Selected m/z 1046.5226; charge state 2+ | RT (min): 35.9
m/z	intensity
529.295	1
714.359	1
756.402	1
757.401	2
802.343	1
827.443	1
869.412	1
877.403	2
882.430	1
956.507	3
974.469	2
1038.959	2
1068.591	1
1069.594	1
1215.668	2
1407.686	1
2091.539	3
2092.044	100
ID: IGLAMAQAAQLFDQQSSQGK
Assignment confidence: 0.90
Chemical formula: C89H146N26O30S | Precursor mass error: -5.4 ppm | Explained intensity: 88% | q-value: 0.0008 | Protein match: DUF7721 domain-containing protein (PDIGIT_LOCUS1801, A0A9W4U2K2) | Location: 290-309 | Protein's organism: Periconia digitata | Observed mass: 2091.031 Da
Annotated peaks:
529.295	1	unassigned
714.359	1	unassigned
756.402	1	b8
757.401	2	unassigned
802.343	1	unassigned
827.443	1	b9
869.412	1	y16²⁺
877.403	2	y8
882.430	1	unassigned
956.507	3	unassigned
974.469	2	unassigned
1038.959	2	unassigned
1068.591	1	b11
1069.594	1	b11 iso1
1215.668	2	b12
1407.686	1	y13
2091.539	3	unassigned
2092.044	100	prec

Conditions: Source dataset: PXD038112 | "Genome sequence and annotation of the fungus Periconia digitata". Material from Periconia digitata was analysed. Mycelium ground in liquid nitrogen, sequential Tris/NaCl/urea/guanidine extraction, reduction, alkylation, trypsin digestion, C18 cleanup; nanoUHPLC timsTOF Pro PASEF DDA, Aurora C18 column, 57 min gradient. Experimental condition: strain: Y3 (CNCM I-4278); material: mycelium. Proteins were cut into peptides with trypsin. The mass spectrometer used for acquisition was timsTOF Pro.